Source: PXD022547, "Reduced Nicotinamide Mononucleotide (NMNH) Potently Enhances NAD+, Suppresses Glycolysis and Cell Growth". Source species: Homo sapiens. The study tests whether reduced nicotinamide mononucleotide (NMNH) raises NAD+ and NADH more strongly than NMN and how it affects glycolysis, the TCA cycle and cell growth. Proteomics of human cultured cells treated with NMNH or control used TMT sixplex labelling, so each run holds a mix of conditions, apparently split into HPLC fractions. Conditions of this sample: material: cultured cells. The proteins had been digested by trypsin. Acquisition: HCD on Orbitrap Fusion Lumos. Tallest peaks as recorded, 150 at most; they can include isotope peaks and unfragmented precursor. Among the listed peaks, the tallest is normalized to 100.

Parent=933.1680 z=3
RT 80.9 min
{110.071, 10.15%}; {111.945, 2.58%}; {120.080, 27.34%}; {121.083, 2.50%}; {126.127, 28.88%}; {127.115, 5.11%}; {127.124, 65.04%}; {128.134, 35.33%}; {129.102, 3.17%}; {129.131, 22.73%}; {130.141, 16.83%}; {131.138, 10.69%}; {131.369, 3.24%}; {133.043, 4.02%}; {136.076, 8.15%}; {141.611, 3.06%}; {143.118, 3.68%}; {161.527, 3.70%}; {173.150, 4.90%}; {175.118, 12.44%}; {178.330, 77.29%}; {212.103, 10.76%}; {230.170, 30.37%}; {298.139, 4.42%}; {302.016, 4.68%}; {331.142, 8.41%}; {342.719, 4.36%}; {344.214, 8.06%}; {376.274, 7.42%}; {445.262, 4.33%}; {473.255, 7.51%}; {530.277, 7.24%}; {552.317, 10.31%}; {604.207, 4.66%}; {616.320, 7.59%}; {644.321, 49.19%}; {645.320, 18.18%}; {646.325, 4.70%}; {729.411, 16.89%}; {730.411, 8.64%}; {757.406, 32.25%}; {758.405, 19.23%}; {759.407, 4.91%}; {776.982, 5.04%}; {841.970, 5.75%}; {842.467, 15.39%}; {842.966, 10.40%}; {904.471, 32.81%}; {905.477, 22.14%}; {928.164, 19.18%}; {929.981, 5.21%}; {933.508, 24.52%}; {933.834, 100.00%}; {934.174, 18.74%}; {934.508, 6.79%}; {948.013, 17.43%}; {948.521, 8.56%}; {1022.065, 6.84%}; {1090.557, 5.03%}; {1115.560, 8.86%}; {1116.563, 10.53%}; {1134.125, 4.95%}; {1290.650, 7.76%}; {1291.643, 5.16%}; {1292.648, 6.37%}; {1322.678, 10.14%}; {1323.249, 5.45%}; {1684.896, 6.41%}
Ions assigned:
* 175.118 = y1+ +R
* 552.317 = y4+ +ITY
* 841.970 = y12++
* 344.214 = b1+ +(tmt)-N
* 473.255 = b2+ +E
* 530.277 = b3+ +G
* 644.321 = b4+ +N
* 757.406 = b5+ +I
* 904.471 = b6+ +F
* 1115.560 = b8+ +PN
* 445.262 = a2+
* 616.320 = a4+
* 729.411 = a5+
* 298.139 = internal PEA
* 645.320 = internal PEATFV
* 120.080 = immonium F
* 136.076 = immonium Y
* 230.170 = tag ion
* 126.127 = tag reporter
* 127.124 = tag reporter
* 128.134 = tag reporter
* 129.131 = tag reporter
* 130.141 = tag reporter
* 131.138 = tag reporter
* 121.083 = immonium F iso1
* 646.325 = internal PEATFV iso1
* 730.411 = a5+ iso1
* 758.405 = b5+ iso1
* 759.407 = b5+ iso2
* 905.477 = b6+ iso1
* 1116.563 = b8+ iso1
Call: (tmt)-NEGNIFPNPEATFVK(tmt)EITYR
Chance of being right: 0.90
Mods: a TMT 6/10/11-plex tag on the N-terminus and a TMT 6/10/11-plex tag on K15
Precursor mass error: -1.1 ppm
Matched intensity: 55%
Bonds covered: 9 of 19
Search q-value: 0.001
Protein's organism: Homo sapiens
Measured neutral mass: 2796.482 Da
Order not fixed by the main ion series: P7-N8, P9-E16, I17-Y19